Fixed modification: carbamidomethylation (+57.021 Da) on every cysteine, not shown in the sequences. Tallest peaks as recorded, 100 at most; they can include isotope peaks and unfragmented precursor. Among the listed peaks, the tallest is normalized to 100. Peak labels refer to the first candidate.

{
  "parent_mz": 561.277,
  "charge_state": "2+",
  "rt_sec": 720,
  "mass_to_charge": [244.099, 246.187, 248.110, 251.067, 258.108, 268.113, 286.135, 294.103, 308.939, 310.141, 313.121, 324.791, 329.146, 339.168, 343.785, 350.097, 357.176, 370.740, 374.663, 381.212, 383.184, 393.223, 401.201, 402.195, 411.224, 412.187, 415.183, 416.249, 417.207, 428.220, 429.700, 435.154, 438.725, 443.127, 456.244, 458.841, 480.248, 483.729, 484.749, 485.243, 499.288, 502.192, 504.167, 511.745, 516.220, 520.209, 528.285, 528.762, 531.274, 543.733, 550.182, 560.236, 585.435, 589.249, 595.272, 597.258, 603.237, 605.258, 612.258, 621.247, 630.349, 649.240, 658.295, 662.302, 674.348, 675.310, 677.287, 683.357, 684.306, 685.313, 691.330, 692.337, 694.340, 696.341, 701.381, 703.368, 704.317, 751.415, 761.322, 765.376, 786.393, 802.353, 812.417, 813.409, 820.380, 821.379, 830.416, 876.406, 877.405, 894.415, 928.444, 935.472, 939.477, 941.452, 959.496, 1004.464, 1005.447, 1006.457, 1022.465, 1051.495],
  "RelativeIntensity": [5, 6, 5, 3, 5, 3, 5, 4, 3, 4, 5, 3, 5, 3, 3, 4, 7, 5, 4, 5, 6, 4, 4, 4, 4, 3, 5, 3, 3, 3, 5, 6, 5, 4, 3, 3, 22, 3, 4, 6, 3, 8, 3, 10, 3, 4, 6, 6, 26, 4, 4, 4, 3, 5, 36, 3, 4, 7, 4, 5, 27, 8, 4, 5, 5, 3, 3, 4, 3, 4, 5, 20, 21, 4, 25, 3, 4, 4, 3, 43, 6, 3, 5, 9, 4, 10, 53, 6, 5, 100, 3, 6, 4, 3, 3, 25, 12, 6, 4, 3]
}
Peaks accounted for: 393.223 (y3) | 480.248 (y4) | 595.272 (y5) | 694.340 (y6) | 765.376 (y7) | 894.415 (y8) | 1022.465 (y9) | 511.745 (y9++) | 357.176 (b3) | 428.220 (b4) | 416.249 (y4-CH4SO) | 531.274 (y5-CH4SO) | 701.381 (y7-CH4SO) | 876.406 (y8-H2O) | 1004.464 (y9-H2O) | 1005.447 (y9-NH3) | 339.168 (b3-H2O) | 329.146 (internal QEA) | 415.183 (internal EAVD) | 877.405 (y8-H2O isotope) | 1006.457 (y9-NH3 isotope)
Top hit: VQEAVDSM(ox)VK (prob. 99%)
Mods: oxidation on M8
Elemental formula: C46H80N12O18S
Calculated mass: 1120.5434 Da
Explained intensity: 46%
Bonds covered: 7 of 9
Observed mass: 1120.539 Da
Order taken from the database: M8-K10

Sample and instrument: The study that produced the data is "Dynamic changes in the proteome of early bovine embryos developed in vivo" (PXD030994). Species: Bos taurus. Sample details: strain: Holstein (donor dams); material: pooled embryos; setting: developed in vivo; time: blastocyst. For digestion, trypsin was used. These spectra were measured on timsTOF Pro.